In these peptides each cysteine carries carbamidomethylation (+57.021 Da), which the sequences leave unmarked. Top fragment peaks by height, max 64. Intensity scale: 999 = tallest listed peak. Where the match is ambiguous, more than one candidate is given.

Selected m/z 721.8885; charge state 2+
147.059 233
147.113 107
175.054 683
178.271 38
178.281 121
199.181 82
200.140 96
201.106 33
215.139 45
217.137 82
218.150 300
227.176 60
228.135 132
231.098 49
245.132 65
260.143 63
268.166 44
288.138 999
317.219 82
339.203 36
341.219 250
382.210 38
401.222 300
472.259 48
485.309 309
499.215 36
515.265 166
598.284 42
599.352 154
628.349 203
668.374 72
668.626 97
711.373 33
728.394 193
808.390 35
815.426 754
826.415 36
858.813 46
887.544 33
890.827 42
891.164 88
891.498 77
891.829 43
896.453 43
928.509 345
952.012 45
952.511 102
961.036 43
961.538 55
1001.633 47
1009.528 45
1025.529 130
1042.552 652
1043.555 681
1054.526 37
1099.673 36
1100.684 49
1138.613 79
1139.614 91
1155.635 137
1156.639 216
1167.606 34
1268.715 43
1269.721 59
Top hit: (carb)-MLLNLSENPAVAK (90%)
PTMs: carbamylation on the N-terminus; Calculated mass: 1441.7599 Da; Explained intensity: 80%; Bond coverage: 11 of 12; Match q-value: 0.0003; Source protein: G-protein coupled receptor-associated sorting protein 2 (GPRASP2, Q96D09); Protein positions: 741-753; Species: Homo sapiens; Observed mass: 1441.762 Da; Residues the ladder does not order: P9-A10
Ions assigned: 288.138 [b2] | 815.426 [y8] | 175.054 [b1] | 1043.555 [y10 M+1] | 1042.552 [y10] | 928.509 [y9] | 485.309 [y5] | 401.222 [b3] | 218.150 [y2] | 341.219 [int(LLN)] | 147.059 [a1] | 628.349 [b5] | 728.394 [y7] | 515.265 [b4] | 599.352 [y6] | 1155.635 [y11] | 228.135 [int(LN)] | 1025.529 [y10-NH3] | 147.113 [y1] | 200.140 [y2-H2O] | 1139.614 [y11-NH3 M+1] | 317.219 [y3] | 199.181 [int(LL-CO)] | 1138.613 [y11-NH3] | 260.143 [a2] | 227.176 [int(LL)] | 1269.721 [y12 M+1] | 268.166 [int(PAV)] | 1268.715 [y12] | 382.210 [int(NPAV)] | 826.415 [b7-H2O] | 339.203 [int(PAVA)] | 711.373 [y7-NH3]

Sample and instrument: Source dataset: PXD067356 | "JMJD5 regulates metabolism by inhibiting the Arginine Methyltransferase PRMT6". Species listed for the study: Homo sapiens and Mus musculus. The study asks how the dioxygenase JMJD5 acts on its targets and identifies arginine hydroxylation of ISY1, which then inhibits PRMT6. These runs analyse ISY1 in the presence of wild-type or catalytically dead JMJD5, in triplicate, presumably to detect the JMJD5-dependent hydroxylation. Sample details: genotype: JMJD5 catalytically dead mutant. The proteins had been digested by trypsin. Instrument: Orbitrap Fusion Lumos; fragmentation: HCD.